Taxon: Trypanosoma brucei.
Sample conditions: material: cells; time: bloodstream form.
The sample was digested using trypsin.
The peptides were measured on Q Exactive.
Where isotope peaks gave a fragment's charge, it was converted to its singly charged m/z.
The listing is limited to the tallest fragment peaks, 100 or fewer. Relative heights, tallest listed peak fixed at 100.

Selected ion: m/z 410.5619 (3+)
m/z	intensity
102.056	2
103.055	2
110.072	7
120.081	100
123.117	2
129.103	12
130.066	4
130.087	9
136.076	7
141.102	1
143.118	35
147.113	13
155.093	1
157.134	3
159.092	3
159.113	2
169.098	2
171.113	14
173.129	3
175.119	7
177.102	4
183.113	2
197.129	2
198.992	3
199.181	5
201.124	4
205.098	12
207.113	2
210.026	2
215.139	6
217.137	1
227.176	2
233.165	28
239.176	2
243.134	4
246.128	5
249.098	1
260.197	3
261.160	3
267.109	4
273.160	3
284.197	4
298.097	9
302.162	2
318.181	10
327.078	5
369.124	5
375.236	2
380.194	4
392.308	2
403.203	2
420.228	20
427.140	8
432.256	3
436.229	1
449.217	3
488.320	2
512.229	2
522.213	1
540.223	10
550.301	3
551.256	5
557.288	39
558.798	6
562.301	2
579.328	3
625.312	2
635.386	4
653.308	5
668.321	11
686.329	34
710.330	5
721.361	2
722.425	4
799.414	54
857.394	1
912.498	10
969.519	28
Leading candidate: LFGLLEHC[+57.0215]IK
Reliability: confident
Chemical formula: C57H92N14O14S
Calculated mass: 1228.6638 Da
Precursor error: +0.0 ppm
Explained intensity: 80%
Bond coverage: 9 of 9
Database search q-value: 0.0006
From protein: Eukaryotic translation initiation factor 3 subunit 7-like protein (Tb06.26G9.950, Q587A3)
Protein positions: 347-356
Taxon: Trypanosoma brucei
Observed mass: 1228.664 Da
Order taken from the database: none
Annotated peaks: imm E at 102.056; imm H at 110.072; imm F at 120.081; y1-H2O+ at 129.103; y1-NH3+ at 130.087; GL-CO internal at 143.118; y1+ at 147.113; GL internal at 171.113; FG-CO internal at 177.102; LL-CO internal at 199.181; FG internal at 205.098; LE-CO internal at 215.139; LL internal at 227.176; a2+ at 233.165; LE internal at 243.134; EH-H2O internal at 249.098; y2+ at 260.197; b2+ at 261.160; EH internal at 267.109; GLL internal at 284.197; HC[+57.0215] internal at 298.097; b3+ at 318.181; LEH internal at 380.194; y3-NH3+ at 403.203; y3+ at 420.228; EHC[+57.0215] internal at 427.140; LEHC[+57.0215] internal at 540.223; y4+ at 557.288; y9++ at 558.798; y5-H2O+ at 668.321; y5+ at 686.329; y6+ at 799.414; y7+ at 912.498; y8+ at 969.519